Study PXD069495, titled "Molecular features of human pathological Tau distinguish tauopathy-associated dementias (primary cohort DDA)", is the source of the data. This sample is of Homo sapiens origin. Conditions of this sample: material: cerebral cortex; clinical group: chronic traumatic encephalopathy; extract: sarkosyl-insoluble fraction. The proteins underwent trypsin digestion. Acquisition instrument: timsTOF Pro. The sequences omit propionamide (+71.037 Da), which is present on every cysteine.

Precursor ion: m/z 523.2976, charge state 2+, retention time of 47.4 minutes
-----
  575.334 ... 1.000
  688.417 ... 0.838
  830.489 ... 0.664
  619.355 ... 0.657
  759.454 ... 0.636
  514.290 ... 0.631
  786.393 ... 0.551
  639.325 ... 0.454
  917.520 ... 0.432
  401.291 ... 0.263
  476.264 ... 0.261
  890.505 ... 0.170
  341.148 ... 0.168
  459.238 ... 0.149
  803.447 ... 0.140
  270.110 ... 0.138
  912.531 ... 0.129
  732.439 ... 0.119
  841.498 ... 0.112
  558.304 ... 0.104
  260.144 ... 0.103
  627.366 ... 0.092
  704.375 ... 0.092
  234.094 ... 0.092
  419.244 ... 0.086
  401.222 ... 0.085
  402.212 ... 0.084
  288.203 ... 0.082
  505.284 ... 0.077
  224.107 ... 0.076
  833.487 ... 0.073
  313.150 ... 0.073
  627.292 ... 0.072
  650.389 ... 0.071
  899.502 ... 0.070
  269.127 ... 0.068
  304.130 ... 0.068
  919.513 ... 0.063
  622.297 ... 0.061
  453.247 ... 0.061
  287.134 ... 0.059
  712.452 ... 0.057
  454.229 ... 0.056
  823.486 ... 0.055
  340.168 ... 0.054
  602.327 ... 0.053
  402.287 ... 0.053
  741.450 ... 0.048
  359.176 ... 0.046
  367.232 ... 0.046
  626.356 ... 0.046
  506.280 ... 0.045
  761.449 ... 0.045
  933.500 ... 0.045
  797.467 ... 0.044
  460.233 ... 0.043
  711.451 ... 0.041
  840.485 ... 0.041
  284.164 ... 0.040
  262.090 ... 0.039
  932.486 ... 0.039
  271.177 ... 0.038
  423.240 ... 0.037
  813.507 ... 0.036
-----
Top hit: QSAALCLLR
Match probability: 0.99
Modifications: only the fixed ones | Molecular formula: C44H80N14O13S | Theoretical neutral mass: 1044.5750 Da | Intensity explained: 54% | Backbone bonds with an ion: 7 of 8 | Precursor neutral mass: 1044.581 Da
Peak labels: 269.127 -> b3-H2O+; 270.110 -> b3-NH3+; 271.177 -> y2-NH3+; 287.134 -> b3+; 288.203 -> y2+; 341.148 -> b4-NH3+; 359.176 -> int(ALC); 401.222 -> int(LCL); 401.291 -> y3+; 453.247 -> b5-H2O+; 454.229 -> b5-NH3+; 514.290 -> precursor-H2O++; 558.304 -> y4-NH3+; 575.334 -> y4+; 627.292 -> b6-H2O+; 688.417 -> y5+; 759.454 -> y6+; 830.489 -> y7+; 899.502 -> y8-H2O+; 917.520 -> y8+